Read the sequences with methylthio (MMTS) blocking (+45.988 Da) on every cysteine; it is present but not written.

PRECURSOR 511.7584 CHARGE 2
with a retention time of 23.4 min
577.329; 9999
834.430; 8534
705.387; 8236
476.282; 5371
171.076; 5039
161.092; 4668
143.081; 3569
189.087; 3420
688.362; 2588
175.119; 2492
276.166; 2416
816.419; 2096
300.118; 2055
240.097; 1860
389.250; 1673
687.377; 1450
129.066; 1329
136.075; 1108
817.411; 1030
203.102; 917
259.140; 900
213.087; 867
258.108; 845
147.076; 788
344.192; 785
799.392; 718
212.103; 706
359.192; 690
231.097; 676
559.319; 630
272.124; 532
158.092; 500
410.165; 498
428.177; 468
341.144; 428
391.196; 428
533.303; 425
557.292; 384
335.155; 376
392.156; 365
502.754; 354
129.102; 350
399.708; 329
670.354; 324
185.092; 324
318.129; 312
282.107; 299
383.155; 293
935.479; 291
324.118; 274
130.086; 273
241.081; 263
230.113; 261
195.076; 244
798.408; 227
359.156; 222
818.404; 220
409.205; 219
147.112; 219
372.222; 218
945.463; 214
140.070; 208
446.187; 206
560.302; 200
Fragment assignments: y1-NH3 = 158.092, a2 = 161.092, b2-H2O = 171.076, y1 = 175.119, b2 = 189.087, TE-CO internal = 203.102, QT-H2O internal = 212.103, TE-H2O internal = 213.087, QT internal = 230.113, TE internal = 231.097, EQ-H2O internal = 240.097, EQ internal = 258.108, y2-NH3 = 259.140, y2 = 276.166, b3-H2O = 300.118, b3 = 318.129, TEQ-H2O internal = 341.144, y6-H2O^2 = 344.192, TEQ internal = 359.156, y3-NH3 = 372.222, y3 = 389.250, y7-NH3^2 = 409.205, b4-H2O = 428.177, b4 = 446.187, y4 = 476.282, prec-H2O^2 = 502.754, y5-H2O = 559.319, y5-NH3 = 560.302, y5 = 577.329, y6-H2O = 687.377, y6-NH3 = 688.362, y6 = 705.387, y7-H2O = 816.419, y7-NH3 = 817.411, y7 = 834.430, y8 = 935.479
Best match: STEQTSLTR
Match confidence: very strong
Close rivals: none close
Modified residues: none
Elemental formula: C40H71N13O18
Bond coverage: 8 of 8
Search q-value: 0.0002
Termini: one end was not made by the enzyme

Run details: The sample originates from Marchantia polymorpha. Cleaved with trypsin. Data were collected with HCD fragmentation on Orbitrap Exploris 480.